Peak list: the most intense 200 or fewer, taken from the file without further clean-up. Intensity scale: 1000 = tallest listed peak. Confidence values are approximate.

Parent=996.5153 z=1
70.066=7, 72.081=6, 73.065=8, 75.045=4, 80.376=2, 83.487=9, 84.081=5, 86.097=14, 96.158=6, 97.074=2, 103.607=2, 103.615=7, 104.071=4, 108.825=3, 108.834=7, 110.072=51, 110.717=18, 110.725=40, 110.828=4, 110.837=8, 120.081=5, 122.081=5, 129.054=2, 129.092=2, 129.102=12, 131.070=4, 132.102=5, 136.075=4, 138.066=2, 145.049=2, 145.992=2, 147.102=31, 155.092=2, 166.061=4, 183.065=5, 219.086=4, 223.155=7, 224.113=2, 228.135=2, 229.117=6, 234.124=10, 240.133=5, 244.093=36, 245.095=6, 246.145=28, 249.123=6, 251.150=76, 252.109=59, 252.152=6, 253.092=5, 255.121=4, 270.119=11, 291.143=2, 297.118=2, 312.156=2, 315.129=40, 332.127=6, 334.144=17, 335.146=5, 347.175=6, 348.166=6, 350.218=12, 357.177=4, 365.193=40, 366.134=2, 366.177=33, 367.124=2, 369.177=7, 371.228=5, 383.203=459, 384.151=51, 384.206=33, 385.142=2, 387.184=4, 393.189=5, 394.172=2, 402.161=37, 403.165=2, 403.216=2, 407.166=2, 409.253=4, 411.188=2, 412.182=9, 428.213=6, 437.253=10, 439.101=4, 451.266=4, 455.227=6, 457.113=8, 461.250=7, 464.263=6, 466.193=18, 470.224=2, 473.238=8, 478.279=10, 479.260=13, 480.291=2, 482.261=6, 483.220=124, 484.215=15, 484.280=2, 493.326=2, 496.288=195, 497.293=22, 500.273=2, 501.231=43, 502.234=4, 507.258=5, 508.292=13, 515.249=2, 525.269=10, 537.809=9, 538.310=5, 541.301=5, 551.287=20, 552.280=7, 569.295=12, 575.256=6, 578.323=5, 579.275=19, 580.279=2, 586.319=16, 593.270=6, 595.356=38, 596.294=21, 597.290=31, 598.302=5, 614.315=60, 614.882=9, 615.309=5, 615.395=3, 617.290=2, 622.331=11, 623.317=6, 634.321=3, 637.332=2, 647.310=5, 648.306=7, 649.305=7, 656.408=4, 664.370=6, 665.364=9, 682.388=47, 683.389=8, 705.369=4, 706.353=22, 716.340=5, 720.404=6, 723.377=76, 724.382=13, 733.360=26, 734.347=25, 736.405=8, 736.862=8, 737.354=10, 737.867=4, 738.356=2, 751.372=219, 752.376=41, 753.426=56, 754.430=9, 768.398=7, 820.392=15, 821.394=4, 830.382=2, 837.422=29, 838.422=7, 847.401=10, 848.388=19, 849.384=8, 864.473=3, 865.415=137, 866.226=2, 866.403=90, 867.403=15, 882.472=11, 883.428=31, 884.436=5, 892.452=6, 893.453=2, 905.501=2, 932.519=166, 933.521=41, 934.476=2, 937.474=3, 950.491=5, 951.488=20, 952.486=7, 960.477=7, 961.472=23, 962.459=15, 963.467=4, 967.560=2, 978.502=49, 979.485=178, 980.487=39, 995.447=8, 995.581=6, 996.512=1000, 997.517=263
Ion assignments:
ion	m/z
y1 +L	132.102
y2 +N	246.145
y3 +H	383.203
y4 +L	496.288
y5 +V	595.356
y6 +S	682.388
y7 +A	753.426
y8 +E	882.472
b2 +NE	244.093
b3 +A	315.129
b4 +S	402.161
b5 +V	501.231
b6 +L	614.315
b7 +H	751.372
b8 +N	865.415
y2-H2O	228.135
y3-H2O	365.193
y4-H2O	478.279
y4-NH3	479.260
y5-NH3	578.323
y6-NH3	665.364
y7-NH3	736.405
b4-H2O	384.151
b5-H2O	483.220
b6-NH3	597.290
b7-H2O	733.360
b7-NH3	734.347
b8-H2O	847.401
b8-NH3	848.388
a5	473.238
a6	586.319
a7	723.377
a8	837.422
prec-H2O	978.502
prec-NH3	979.485
prec	996.512
internal LH-CO	223.155
internal HN-CO	224.113
internal LH	251.150
internal HN	252.109
internal VLH	350.218
internal ASVL	371.228
internal EASV	387.184
internal SVLH	437.253
internal VLHN	464.263
Imm-V	72.081
Imm-L/I	86.097
Imm-H	110.072
b2 13C	245.095
internal LH 13C	252.152
y3 13C	384.206
b4 13C	403.165
y4 13C	497.293
b5 13C	502.234
y6 13C	683.389
a7 13C	724.382
b7 13C	752.376
y7 13C	754.430
a8 13C	838.422
prec-NH3 13C	980.487
prec 13C	997.517
Sequence: NEASVLHNL, near certain
Mods: none
Calculated mass: 995.5036 Da
Explained intensity: 75%
Bonds covered: 8 of 8
Order not shown by the fragments: none

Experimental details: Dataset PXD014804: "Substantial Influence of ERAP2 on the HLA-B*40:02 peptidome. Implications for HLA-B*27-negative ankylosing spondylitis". The material is from Homo sapiens. The sample: strain: HMy2.C1R transfected with HLA-B*40:02; material: B lymphoblastoid cells; extract: HLA class I-bound peptides (W6/32 immunoaffinity, acid elution). Protease digestion: not performed. The peptide ions were fragmented by HCD; the mass spectrometer was Q Exactive.